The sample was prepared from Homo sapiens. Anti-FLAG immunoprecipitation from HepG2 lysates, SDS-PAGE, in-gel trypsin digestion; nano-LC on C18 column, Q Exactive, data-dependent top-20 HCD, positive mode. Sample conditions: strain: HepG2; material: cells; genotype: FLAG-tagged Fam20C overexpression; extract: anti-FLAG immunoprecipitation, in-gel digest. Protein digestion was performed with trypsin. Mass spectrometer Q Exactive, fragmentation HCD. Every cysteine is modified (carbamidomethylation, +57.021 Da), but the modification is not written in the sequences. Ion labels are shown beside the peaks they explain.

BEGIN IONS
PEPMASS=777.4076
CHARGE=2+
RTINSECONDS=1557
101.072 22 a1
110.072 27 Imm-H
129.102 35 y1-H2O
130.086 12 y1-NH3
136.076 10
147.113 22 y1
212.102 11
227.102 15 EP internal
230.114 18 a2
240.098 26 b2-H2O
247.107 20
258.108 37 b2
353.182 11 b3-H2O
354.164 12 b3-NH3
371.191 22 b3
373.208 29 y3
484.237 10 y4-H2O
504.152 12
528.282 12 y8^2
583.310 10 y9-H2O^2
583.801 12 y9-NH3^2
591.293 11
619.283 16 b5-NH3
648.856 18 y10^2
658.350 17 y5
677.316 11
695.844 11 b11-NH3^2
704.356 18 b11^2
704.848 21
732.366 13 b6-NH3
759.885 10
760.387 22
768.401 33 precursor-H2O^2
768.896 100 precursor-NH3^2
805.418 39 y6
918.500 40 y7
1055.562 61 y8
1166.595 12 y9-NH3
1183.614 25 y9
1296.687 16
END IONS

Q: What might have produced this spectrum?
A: QEIQHLFREPEK
Confidence: near certain

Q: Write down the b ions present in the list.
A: b2, b3 and b11.

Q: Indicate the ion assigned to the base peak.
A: At m/z 768.896 the ion is precursor-NH3^2, which denotes the whole peptide after loss of ammonia.

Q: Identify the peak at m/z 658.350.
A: The peak at m/z 658.350 is assigned to y5, which represents the last 5 residues (REPEK), charge 1+.